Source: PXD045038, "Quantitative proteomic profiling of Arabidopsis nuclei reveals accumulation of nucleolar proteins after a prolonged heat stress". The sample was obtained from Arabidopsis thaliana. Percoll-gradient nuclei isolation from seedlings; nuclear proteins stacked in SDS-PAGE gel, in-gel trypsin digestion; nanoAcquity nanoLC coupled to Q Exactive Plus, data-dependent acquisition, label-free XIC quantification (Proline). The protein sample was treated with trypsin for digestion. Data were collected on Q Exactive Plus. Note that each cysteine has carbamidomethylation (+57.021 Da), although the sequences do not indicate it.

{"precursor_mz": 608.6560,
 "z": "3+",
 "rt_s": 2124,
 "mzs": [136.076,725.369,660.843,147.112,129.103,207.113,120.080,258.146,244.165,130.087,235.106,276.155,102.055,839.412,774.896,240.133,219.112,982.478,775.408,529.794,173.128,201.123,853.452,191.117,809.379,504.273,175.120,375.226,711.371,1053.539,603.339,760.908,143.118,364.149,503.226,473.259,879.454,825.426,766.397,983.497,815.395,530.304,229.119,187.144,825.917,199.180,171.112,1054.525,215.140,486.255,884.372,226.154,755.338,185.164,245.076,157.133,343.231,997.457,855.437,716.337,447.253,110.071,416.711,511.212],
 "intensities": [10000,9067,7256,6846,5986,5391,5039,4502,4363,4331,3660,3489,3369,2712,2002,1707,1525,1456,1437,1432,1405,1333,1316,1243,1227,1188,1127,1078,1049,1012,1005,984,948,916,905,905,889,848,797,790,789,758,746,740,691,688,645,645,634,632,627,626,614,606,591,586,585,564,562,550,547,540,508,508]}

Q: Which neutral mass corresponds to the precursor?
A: Neutral mass: 1822.946 Da; formula: (m/z − 1.00728) × 3.

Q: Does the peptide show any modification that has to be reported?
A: The answer is no.

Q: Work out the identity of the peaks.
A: 147.112 is y1 +K | 276.155 is y2 +E | 375.226 is y3 +V | 504.273 is y4 +E | 879.454 is y7 +LFD | 416.711 is b6^2 | 473.259 is b7^2 +I | 529.794 is b8^2 +L | 603.339 is b9^2 +F | 660.843 is b10^2 +D | 725.369 is b11^2 +E | 774.896 is b12^2 +V | 839.412 is b13^2 +E | 129.103 is y1-18 | 130.087 is y1-17 | 258.146 is y2-18 | 486.255 is y4-18 | 825.426 is y13-18^2 | 825.917 is y13-17^2 | 716.337 is b5-17 | 815.395 is b6-17 | 766.397 is b12-17^2 | 201.123 is internal-EV-28 | 229.119 is internal-EV | 245.076 is internal-DE | 102.055 is imm. E | 120.080 is imm. F | 136.076 is imm. Y

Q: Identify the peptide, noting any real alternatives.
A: RRPYCVILFDEVEK
Assignment confidence: confident

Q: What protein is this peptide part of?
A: Chaperone protein ClpB1 (CLPB1, P42730), residues 669 to 682 (other genes whose proteins hold it: 1).